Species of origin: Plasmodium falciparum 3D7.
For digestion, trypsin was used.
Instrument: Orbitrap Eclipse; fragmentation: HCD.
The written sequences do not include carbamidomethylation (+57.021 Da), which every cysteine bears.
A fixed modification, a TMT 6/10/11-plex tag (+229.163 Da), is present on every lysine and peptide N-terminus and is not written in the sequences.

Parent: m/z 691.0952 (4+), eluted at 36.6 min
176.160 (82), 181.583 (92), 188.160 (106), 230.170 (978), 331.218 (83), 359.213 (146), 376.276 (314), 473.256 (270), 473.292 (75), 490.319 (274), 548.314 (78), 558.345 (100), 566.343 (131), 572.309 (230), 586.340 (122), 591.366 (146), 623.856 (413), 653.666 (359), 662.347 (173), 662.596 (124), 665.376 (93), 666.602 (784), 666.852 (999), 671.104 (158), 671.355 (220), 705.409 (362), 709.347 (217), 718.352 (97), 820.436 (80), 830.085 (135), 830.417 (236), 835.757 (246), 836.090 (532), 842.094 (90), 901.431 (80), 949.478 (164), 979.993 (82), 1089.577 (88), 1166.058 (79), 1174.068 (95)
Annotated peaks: prec-H3PO4++++ iso1 at 666.852, cleaved tag at 230.170, prec-H3PO4++++ at 666.602, b7++ at 623.856, y4 at 705.409, y1 at 376.276, y2 at 490.319, b2 at 473.256, y10-H3PO4++ at 709.347, y6 at 949.478, b1 at 359.213, y3 at 591.366, b6++ at 566.343, b3 at 586.340, a3 at 558.345, b8-H3PO4++ at 665.376, a1 at 331.218, b13-H3PO4++ at 979.993, y5 at 820.436, y2-NH3 at 473.292
Call: ENISTKDT[Phospho]RNDEDNTNK [highly likely]
Mods: phosphorylation on T8
Molecular formula: C101[13C]12H189N29[15N]3O45P
Calculated mass: 2760.3536 Da
Precursor mass error: -0.7 ppm
Cleavages seen: 11 of 16
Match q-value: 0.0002
Protein match: Alpha/beta-hydrolase, putative (PF3D7_1328500, A0A5K1K859)
Residues: 8-24
Residues the ladder does not order: S4-K6, T8-D11